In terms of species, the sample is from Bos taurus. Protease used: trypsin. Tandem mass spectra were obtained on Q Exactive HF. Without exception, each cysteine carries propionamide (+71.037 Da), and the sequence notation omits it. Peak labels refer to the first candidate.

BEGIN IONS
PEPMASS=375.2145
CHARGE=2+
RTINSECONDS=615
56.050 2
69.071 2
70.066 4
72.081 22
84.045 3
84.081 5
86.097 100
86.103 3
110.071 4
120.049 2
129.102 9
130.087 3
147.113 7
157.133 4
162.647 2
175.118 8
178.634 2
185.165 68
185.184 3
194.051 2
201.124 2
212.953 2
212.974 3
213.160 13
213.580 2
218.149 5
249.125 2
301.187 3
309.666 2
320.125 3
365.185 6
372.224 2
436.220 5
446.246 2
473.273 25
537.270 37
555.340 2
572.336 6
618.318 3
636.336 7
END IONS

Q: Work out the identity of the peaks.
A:
  86.097 imm. L/I
  185.165 a2
  537.270 y5
  473.273 y5-CH4SO
  72.081 imm. V
  213.160 b2
  129.102 y1-H2O
  636.336 y6
  147.113 y1
  365.185 y3
  572.336 y6-CH4SO
  84.081 imm. K-NH3
  436.220 y4
  218.149 y2
  301.187 y3-CH4SO
  130.087 y1-NH3
  320.125 internal-TAM(+15.99)
  201.124 y2-NH3
  372.224 y4-CH4SO
  309.666 y6-H2O++

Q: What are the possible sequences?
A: IVTAM(+15.99)AK
Confidence: 99%